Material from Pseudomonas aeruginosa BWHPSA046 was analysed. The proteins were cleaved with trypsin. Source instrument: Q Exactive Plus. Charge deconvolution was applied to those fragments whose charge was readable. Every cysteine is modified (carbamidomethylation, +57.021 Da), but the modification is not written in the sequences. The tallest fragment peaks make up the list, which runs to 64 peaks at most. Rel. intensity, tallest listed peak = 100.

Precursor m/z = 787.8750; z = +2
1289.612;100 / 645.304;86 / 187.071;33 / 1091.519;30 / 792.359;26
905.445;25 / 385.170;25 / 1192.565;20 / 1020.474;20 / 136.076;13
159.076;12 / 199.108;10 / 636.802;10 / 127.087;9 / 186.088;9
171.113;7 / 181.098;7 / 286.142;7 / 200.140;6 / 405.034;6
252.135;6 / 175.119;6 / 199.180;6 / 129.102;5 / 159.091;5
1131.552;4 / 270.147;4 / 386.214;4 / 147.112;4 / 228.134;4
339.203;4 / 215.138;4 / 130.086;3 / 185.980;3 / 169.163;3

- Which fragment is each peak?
  175.119 -> y1 +R, 386.214 -> y3 +NP, 645.304 -> y6 +GSD, 792.359 -> y7 +F, 905.445 -> y8 +L, 1020.474 -> y9 +D, 1091.519 -> y10 +A, 1192.565 -> y11 +T, 1289.612 -> y12 +P, 187.071 -> b2 +DA, 286.142 -> b3 +V, 636.802 -> y12-NH3(2+), 159.076 -> a2, 171.113 -> AV internal, 181.098 -> PT-H2O internal, 199.108 -> PT internal, 385.170 -> PTAD internal

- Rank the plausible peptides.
  - DAVPTADLFGSDNPR (secure)

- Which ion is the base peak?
  The peak at m/z 1289.612 comes from y12, that is, the last 12 residues (PTADLFGSDNPR), charge 1+.

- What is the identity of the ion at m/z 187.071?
  The m/z 187.071 peak is b2, meaning the first 2 residues (DA), charge 1+.

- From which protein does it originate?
  Lipopolysaccharide export system permease protein LptF (lptF, A0A071L107), residues 252 to 266.